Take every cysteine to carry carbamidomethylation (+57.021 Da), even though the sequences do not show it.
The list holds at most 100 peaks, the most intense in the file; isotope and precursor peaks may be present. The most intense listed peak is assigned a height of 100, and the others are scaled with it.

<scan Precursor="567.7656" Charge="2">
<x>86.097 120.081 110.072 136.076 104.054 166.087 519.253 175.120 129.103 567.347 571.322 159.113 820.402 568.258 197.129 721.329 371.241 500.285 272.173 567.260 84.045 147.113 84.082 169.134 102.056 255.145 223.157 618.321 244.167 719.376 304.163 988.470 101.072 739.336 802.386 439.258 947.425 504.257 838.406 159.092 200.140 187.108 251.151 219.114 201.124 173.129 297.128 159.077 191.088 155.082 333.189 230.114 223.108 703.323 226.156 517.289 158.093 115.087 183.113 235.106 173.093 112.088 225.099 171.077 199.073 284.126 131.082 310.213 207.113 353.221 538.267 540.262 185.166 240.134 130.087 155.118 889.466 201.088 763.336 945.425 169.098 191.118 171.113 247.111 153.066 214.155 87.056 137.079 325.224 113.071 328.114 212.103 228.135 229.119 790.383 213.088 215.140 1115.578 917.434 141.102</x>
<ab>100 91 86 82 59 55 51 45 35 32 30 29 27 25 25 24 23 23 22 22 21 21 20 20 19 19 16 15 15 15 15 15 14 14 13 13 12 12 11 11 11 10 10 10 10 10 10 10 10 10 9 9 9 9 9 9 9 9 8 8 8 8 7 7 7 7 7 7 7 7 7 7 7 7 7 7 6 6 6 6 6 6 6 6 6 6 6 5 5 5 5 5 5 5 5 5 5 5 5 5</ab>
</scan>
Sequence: ETVAHGGSVMF
Assignment confidence: 65%
Next best: nothing close
Precursor neutral mass: 1133.517 Da
Peak annotations: imm F at 120.081; imm H at 110.072; imm M at 104.054; y1 at 166.087; b9-H2O at 820.402; b8-H2O at 721.329; imm E-H2O at 84.045; a1 at 102.056; b8 at 739.336; b9 at 838.406; y2 at 297.128; b5 at 538.267; b2-H2O at 213.088

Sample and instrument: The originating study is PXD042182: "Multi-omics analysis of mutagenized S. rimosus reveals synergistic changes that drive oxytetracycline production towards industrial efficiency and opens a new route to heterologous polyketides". The biological source of the sample is Streptomyces rimosus subsp. rimosus. Sample conditions: material: cells. Peptides were generated by digestion with trypsin. Spectra from Q Exactive HF. Multiply charged fragments may be listed at their singly charged m/z, since the data were charge-deconvoluted.